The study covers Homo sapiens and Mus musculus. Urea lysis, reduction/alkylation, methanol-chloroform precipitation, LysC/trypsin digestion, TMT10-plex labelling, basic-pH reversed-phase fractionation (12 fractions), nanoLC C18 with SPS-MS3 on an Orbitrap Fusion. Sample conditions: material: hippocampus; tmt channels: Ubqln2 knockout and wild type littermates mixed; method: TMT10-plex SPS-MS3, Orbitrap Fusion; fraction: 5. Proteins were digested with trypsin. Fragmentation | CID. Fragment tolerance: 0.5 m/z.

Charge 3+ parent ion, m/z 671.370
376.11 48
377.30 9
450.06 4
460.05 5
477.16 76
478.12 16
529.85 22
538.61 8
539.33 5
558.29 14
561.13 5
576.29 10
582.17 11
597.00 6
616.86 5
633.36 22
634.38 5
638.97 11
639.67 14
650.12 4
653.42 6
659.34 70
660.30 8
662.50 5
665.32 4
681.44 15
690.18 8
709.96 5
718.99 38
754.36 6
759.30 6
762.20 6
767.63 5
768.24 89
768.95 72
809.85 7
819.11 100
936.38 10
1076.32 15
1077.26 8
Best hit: [TMT6plex]-SLSGSTNTVSSEGVTK[TMT6plex] (high)
Formula: C78[13C]8H148N20[15N]2O32
Theoretical neutral mass: 2011.0839 Da
Explained intensity: 69%
From protein: Syntaxin-binding protein 5-like (Stxbp5l, Q5DQR4)
Taxon: Mus musculus
Fragment assignments: 376.11 y1, 377.30 y1 isotope, 477.16 y2, 478.12 y2 isotope, 529.85 b9-H2O++, 538.61 b9++, 558.29 y3-H2O, 576.29 y3, 582.17 b10++, 633.36 y4, 634.38 y4 isotope, 665.32 precursor-H2O+++, 681.44 b12-H2O++, 690.18 b12++, 718.99 b13++, 759.30 b14-H2O++, 768.24 b14++, 809.85 b15-H2O++, 819.11 b15++, 936.38 y7, 1076.32 b9, 1077.26 b9 isotope